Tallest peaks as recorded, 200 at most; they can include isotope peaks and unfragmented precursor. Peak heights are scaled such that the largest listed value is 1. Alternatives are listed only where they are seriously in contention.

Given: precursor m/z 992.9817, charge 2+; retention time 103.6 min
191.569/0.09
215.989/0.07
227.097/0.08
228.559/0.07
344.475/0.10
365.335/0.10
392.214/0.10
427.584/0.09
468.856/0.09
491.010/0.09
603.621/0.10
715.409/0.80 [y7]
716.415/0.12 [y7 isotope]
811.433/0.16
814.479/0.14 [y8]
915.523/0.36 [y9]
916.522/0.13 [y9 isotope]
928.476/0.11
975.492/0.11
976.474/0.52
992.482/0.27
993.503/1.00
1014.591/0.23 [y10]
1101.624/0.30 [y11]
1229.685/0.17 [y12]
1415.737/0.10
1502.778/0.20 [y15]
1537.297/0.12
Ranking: {"GDFYGSEQSVTVPAATTVR": "90%"}
PTMs: none
Monoisotopic mass: 1983.9538 Da
Precursor error: -2.5 ppm
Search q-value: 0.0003
Source protein: Isocitrate dehydrogenase [NADP] (icd, Q8KFH5)
Location: 180-198
Species: Chlorobaculum tepidum
Neutral mass: 1983.949 Da
Residues the ladder does not order: G1-Y4, G5-E7, P13-R19

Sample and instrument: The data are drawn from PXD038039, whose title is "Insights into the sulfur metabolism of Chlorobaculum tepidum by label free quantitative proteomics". Sampled organism(s): Chlorobaculum tepidum TLS. Sample details: material: whole cell lysate; time: 40 hours post incubation. The peptides result from digestion with trypsin. Precursor fragmentation: HCD.